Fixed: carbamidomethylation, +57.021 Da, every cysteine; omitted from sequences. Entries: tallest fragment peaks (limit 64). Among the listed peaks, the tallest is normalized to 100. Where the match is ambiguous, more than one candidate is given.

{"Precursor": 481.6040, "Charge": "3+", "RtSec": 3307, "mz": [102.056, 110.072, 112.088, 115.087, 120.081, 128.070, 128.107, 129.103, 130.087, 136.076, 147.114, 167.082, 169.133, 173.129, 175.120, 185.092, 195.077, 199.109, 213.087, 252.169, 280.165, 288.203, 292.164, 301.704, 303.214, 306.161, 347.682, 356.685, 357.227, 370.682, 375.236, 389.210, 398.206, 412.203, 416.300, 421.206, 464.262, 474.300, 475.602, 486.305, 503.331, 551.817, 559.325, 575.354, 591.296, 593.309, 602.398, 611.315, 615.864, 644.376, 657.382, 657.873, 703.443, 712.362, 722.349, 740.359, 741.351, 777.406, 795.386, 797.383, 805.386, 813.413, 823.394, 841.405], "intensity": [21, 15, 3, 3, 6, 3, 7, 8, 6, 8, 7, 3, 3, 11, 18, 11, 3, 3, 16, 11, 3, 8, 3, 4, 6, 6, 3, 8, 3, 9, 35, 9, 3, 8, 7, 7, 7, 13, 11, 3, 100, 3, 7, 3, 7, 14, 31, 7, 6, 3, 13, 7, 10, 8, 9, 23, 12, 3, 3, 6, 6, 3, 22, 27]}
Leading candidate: [Delta:H(2)C(2)]-EGIREETVSLRK (prob. 0.90)
Modified residues: an acetaldehyde adduct on the N-terminus; Theoretical neutral mass: 1441.7889 Da; Mass error: +0.9 ppm; Matched intensity: 66%; Bonds covered: 10 of 11; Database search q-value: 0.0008; Protein: Proteasome subunit beta type-1 (PSMB1, P20618); Taxon: Homo sapiens
Interpreted peaks:
y4 503.331
y5 602.398
b7 841.405
b6 740.359
b7-18 823.394
imm E 102.056
b2 213.087
b5-18 593.309
y4(2+) 252.169
a2 185.092
parent-18(3+) 475.602
y6 703.443
b6-18 722.349
b6(2+) 370.682
y1-18 129.103
b7-18(2+) 412.203
a6 712.362
b5 611.315
y9(2+) 559.325
y3 416.300
b4-18 464.262
y1 147.114
b7(2+) 421.206
y10(2+) 615.864
y1-17 130.087
b5(2+) 306.161
y2 303.214
y5(2+) 301.704
y11(2+) 644.376
y4-17 486.305
imm R-17 112.088
internal SLR 357.227
a7 813.413
a1 128.070
b2-18 195.077

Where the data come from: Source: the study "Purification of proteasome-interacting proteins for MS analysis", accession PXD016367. organism=Homo sapiens. The study screens for proteins that interact with the proteasome in human HCT116 cells. Cells with an endogenous PSMD6-EGFP-3xFLAG knock-in and untagged wild-type cells were formaldehyde cross-linked, and proteasome complexes were affinity-purified with anti-FLAG beads for LC-MS/MS, with wild type as the background control. Peptides were produced with trypsin as the protease. Run on Q Exactive, fragmented with HCD.